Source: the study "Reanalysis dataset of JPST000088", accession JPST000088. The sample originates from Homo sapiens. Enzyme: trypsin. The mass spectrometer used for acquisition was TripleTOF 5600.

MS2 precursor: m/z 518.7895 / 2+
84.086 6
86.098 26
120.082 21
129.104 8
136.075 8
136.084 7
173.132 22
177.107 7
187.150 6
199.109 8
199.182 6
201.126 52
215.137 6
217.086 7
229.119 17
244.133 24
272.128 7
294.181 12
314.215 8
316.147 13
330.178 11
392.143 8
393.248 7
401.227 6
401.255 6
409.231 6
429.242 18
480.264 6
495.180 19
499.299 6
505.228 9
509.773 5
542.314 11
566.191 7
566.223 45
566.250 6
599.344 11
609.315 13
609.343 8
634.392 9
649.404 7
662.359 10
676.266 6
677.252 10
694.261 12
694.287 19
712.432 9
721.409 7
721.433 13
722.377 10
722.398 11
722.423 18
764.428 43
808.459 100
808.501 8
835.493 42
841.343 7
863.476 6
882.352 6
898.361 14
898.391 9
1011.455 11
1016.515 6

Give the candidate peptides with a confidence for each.
DLSSLQVFK
Match probability: 98%

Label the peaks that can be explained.
294.181: y2+, 393.248: y3+, 634.392: y5+, 721.433: y6+, 808.459: y7+, 229.119: b2+, 316.147: b3+, 201.126: a2+, 509.773: precursor-H2O++, 86.098: immonium L/I, 120.082: immonium F

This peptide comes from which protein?
Matrix-remodeling-associated protein 5 (MXRA5, Q9NR99), residues 101 to 109.

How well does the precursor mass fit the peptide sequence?
m/z (calc) = 518.7873; error = +4.2 ppm.

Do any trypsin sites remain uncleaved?
Zero.

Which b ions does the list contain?
b2 and b3.